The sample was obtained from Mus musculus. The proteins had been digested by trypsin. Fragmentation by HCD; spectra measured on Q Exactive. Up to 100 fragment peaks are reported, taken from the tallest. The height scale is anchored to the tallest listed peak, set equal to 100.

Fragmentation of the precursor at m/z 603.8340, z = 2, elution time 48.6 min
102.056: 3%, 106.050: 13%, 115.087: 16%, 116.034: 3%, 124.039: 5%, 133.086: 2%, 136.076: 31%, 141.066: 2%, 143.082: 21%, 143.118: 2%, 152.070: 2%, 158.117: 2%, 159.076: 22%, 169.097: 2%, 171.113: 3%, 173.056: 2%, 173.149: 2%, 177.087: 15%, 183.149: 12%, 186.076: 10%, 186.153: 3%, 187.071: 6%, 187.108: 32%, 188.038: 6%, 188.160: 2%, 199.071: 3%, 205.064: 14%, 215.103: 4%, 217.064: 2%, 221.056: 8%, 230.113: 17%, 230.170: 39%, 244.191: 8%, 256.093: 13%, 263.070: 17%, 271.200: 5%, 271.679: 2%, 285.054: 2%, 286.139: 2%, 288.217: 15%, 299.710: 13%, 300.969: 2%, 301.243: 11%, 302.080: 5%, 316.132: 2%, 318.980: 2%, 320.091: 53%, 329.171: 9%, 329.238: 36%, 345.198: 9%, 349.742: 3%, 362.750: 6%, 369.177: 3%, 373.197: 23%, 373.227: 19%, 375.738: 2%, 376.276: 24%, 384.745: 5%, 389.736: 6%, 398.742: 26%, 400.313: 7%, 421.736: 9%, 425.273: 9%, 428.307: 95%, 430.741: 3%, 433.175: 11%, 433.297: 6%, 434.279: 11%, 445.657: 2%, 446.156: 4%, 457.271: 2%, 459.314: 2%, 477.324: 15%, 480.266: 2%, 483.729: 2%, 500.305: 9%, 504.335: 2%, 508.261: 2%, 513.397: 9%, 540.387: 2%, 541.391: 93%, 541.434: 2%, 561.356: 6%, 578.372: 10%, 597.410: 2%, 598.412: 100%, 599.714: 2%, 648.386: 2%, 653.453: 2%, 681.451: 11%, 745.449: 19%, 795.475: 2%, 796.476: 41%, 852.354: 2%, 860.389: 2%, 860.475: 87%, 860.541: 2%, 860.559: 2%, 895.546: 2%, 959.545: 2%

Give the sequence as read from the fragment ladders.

The precursor ion at m/z 603.8340 carries charge 2+, so its neutral mass is 1205.653 Da.

b ladder, read from the N-terminal end, beginning with a proton (1.007):
b1 329.238: +328.231 = V with the terminal +229.16
b2 428.307: +99.069 = V
b3 541.391: +113.084 = L/I
b4 598.412: +57.021 = G
b5 745.449: +147.037 = M(+15.99)
b6 860.475: +115.026 = D
b7 959.545: +99.070 = V
The whole peptide (MH+ - H2O) lies 229.11 above the last b ion, matching possibly Q + T

What the steps support is (+229.16)-VVLGM(+15.99)DV{229.11}; they leave the rest open. L = Leu or Ile.

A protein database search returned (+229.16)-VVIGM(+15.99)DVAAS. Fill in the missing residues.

AAS weighs 229.106, for the gap of 229.11.
The whole peptide comes to 1205.653 Da, against 1205.653 measured.

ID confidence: secure
Peak annotations: 598.412 b4, 428.307 b2, 541.391 b3, 860.475 b6, 320.091 int GM(+15.99)D, 796.476 b6-CH4SO, 230.170 intact tag, 329.238 b1, 187.108 int DV-CO, 159.076 y2-H2O, 143.082 int AA, 745.449 b5, 230.113 y3-H2O, 263.070 int M(+15.99)D, 115.087 int AA-CO, 177.087 y2, 205.064 int GM(+15.99), 106.050 y1, 681.451 b5-CH4SO, 433.175 int IGM(+15.99)D, 301.243 a1, 513.397 a3, 400.313 a2, 215.103 int DV, 171.113 int IG, 959.545 b7, 286.139 int DVA, 143.118 int IG-CO, 895.546 b7-CH4SO